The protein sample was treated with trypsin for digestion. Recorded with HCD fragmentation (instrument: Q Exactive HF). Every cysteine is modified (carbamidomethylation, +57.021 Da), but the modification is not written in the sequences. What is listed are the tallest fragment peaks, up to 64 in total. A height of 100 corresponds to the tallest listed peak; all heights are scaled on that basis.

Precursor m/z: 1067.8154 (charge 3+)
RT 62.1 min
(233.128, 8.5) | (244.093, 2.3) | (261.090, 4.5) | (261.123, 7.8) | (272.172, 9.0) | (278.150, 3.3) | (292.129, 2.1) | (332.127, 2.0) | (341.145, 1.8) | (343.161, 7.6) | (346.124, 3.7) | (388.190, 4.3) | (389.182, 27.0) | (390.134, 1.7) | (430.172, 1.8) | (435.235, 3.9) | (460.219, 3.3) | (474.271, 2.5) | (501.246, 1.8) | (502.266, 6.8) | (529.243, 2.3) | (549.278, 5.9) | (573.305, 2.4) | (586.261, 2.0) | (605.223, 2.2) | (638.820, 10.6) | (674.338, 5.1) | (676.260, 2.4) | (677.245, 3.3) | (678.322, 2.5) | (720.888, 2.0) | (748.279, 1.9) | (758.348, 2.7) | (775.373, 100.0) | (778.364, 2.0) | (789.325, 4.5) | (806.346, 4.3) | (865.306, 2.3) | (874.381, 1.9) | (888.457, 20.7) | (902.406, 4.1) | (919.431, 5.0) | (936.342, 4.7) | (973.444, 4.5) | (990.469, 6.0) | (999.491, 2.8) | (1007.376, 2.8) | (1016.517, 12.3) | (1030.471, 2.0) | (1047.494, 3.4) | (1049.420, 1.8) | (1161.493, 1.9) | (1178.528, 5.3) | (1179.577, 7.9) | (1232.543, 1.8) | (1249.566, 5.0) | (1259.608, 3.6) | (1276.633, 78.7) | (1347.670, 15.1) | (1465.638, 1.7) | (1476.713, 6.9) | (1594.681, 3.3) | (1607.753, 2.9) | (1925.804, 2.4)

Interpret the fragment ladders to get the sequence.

Since the precursor at m/z 1067.8154 has charge 3+, its neutral mass is 3200.424 Da.

y series from the C-terminal end, starting value H2O + H+ (19.018):
y2 272.172: +253.154 = possibly P + R (order not shown)
y3 435.235: +163.063 = Y
y4 549.278: +114.043 = N
y5 678.322: +129.044 = E
y6 775.373: +97.051 = P
y7 888.457: +113.084 = L/I
y8 1016.517: +128.060 = Q
y9 1179.577: +163.060 = Y
y10 1276.633: +97.056 = P
y11 1347.670: +71.037 = A
y12 1476.713: +129.043 = E
y13 1607.753: +131.040 = M
Interval from the last y ion to the full peptide (MH+): 1593.68 = an unassigned stretch

The b ladder begins at 1.007 (a proton) and is read from the N-terminus:
b? 343.161: +342.154 = an unassigned stretch
b? 529.243: +186.082 = W
b? 586.261: +57.018 = G
b? 806.346: +220.085 = possibly G + Y (order not shown)
b? 919.431: +113.085 = L/I
b? 990.469: +71.038 = A
b? 1047.494: +57.025 = G
b? 1178.528: +131.034 = M
b? 1249.566: +71.038 = A
b? 1465.638: +216.072 = possibly D + T, or E + S (order not shown)
b? 1594.681: +129.043 = E
b? 1925.804: +331.123 = an unassigned stretch

Sequence with mass gaps: (342.154 Da)WG(220.085 Da)LAGMA(216.072 Da)EMEAPYQLPENY(253.154 Da). L = Leu or Ile.

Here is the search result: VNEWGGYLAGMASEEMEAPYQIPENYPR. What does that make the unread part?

342.154 = VNE (calculated 342.154)
220.085 = GY (calculated 220.085)
216.072 = SE (calculated 216.075)
253.154 = PR (calculated 253.154)
The whole peptide comes to 3200.422 Da, against 3200.424 measured.

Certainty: firm, 99%
Identified fragments: int(PY-CO) at 233.13 | int(NE) at 244.09 | int(EM) at 261.09 | int(PY) at 261.12 | y2 at 272.17 | int(YQ) at 292.13 | int(MEA) at 332.13 | int(PEN) at 341.15 | b3 at 343.16 | int(SEE) at 346.12 | y6^2+ at 388.19 | int(PYQ) at 389.18 | int(EEM) at 390.13 | int(NEW) at 430.17 | y3 at 435.24 | int(APYQ) at 460.22 | a4 at 501.25 | int(PYQI) at 502.27 | b4 at 529.24 | y4 at 549.28 | b5 at 586.26 | y10^2+ at 638.82 | y11^2+ at 674.34 | y5 at 678.32 | y6-NH3 at 758.35 | y6 at 775.37 | b7-NH3 at 789.33 | b7 at 806.35 | y7 at 888.46 | b8-NH3 at 902.41 | b8 at 919.43 | b9-NH3 at 973.44 | b9 at 990.47 | y8-NH3 at 999.49 | y8 at 1016.52 | b10-NH3 at 1030.47 | b10 at 1047.49 | b11-NH3 at 1161.49 | b11 at 1178.53 | y9 at 1179.58 | b12-NH3 at 1232.54 | b12 at 1249.57 | y10-NH3 at 1259.61 | y10 at 1276.63 | y11 at 1347.67 | b14 at 1465.64 | y12 at 1476.71 | b15 at 1594.68 | y13 at 1607.75 | b18 at 1925.80